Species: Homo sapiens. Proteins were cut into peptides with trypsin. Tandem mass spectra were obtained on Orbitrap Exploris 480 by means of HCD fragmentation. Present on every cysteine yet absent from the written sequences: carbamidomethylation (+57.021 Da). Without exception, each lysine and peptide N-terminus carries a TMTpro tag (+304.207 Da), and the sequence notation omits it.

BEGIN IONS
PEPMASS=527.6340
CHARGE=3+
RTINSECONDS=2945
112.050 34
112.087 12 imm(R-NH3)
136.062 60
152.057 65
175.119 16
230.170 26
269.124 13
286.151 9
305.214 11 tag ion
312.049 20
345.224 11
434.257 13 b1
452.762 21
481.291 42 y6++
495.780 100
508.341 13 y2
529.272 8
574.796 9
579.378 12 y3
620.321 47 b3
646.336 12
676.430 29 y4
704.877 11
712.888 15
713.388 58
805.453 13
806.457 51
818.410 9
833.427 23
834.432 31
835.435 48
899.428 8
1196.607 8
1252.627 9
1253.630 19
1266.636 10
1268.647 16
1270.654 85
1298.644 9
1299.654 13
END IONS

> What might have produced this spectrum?
EADERPAGK
Chance of being right: 99%

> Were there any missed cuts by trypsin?
It has none.

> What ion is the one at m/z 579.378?
Ion: y3. m/z: 579.378. Corresponds to the last 3 residues (AGK), charge 1+.